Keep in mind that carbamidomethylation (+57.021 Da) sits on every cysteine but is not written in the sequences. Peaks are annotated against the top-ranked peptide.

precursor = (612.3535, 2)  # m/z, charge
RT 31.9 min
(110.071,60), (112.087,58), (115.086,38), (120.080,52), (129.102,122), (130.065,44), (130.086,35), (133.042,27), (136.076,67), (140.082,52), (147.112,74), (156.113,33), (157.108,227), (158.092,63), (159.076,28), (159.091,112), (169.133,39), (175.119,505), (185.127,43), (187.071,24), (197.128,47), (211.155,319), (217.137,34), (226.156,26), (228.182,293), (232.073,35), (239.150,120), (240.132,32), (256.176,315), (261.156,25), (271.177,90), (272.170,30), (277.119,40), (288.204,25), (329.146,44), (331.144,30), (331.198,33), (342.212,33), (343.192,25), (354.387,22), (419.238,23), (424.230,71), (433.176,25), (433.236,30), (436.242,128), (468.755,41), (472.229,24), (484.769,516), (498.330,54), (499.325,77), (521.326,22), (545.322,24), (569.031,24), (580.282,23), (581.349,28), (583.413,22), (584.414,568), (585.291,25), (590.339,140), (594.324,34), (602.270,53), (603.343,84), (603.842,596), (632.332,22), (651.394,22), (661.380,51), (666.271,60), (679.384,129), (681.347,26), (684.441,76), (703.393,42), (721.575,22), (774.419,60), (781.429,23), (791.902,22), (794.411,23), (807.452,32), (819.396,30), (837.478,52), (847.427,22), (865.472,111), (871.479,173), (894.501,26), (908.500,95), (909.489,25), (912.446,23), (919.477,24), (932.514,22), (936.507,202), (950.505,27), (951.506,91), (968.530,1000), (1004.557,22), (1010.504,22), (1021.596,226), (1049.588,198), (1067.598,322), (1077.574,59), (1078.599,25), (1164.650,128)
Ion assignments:
175.119,y1 +R
288.204,y2 +L
545.322,y4 +WA
703.393,y6 +GT
774.419,y7 +A
871.479,y8 +P
436.242,y8^2+
968.530,y9 +P
484.769,y9^2+
1067.598,y10 +V
256.176,b2 +RV
521.326,b5 +PPA
679.384,b7 +GT
865.472,b8 +W
433.236,b8^2+
936.507,b9 +A
468.755,b9^2+
1049.588,b10 +L
157.108,y1-H2O
158.092,y1-NH3
271.177,y2-NH3
342.212,y3-NH3
343.192,y6-H2O^2+
950.505,y9-H2O
951.506,y9-NH3
239.150,b2-NH3
661.380,b7-H2O
331.198,b7-H2O^2+
424.230,b8-H2O^2+
919.477,b9-NH3
228.182,a2
651.394,a7
837.478,a8
1021.596,a10
603.343,precursor-H2O^2+
603.842,precursor-NH3^2+
159.076,GT internal
169.133,VP-CO internal
185.127,AL internal
197.128,VP internal
112.087,Imm-R-NH3
159.091,Imm-W
Sequences that fit:
#1 RVPPAGTWALR: 99%
Modifications: none
Order not fixed by the main ion series: G6-T7

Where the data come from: The sample: run type: standard. Ion dissociation was performed by HCD. These are synthetic peptides, not a digest.